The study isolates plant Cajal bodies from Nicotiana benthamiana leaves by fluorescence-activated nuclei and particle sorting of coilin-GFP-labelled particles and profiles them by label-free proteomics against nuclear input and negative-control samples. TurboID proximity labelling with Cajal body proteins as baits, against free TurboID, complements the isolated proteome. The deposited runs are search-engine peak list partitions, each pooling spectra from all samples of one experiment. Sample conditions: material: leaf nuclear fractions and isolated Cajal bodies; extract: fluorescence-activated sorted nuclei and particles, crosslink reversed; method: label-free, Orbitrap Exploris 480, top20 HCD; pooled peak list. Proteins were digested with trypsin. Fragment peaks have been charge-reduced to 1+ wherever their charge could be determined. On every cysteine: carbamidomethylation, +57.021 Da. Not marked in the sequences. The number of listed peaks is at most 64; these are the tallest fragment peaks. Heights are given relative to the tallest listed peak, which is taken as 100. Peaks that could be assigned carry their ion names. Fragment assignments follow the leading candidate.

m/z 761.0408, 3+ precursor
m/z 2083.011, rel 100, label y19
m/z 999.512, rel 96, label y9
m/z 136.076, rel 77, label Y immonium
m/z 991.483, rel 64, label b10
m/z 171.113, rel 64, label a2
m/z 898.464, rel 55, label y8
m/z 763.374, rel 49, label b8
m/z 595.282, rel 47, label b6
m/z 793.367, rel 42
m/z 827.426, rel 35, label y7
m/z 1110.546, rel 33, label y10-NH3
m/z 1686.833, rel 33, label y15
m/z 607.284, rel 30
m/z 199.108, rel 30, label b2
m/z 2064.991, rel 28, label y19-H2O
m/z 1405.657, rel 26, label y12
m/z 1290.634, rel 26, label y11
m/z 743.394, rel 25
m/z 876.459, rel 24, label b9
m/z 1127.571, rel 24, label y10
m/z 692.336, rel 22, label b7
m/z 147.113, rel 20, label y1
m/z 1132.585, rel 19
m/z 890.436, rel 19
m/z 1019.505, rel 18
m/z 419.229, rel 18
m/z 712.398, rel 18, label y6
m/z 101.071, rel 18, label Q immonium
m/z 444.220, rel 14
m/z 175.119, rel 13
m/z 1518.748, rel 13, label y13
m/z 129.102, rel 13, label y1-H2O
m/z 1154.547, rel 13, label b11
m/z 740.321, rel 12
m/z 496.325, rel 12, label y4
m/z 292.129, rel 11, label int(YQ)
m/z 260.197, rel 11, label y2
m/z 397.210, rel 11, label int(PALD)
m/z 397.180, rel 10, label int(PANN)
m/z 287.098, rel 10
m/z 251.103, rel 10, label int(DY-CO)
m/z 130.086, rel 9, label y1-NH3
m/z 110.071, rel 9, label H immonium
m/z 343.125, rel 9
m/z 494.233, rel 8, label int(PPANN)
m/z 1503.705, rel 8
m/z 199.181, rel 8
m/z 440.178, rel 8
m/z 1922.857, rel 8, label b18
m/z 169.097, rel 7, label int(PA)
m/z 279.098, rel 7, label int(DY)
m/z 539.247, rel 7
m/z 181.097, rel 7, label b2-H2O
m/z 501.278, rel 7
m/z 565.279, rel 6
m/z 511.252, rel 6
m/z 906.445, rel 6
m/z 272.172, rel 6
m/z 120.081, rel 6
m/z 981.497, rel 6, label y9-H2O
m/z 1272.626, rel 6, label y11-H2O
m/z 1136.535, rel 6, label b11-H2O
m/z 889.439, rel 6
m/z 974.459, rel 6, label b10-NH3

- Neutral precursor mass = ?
  Take the m/z, subtract 1.00728, multiply what remains by 3, and you get 2280.101 Da.

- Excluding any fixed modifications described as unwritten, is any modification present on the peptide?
  No.

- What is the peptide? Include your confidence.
  TPPANNPALDYQTADSEHVLK
Assignment confidence: high, 95%
Not ruled out: -

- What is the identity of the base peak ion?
  The annotation at m/z 2083.011 is y19, which stands for the last 19 residues (PANNPALDYQTADSEHVLK), charge 1+.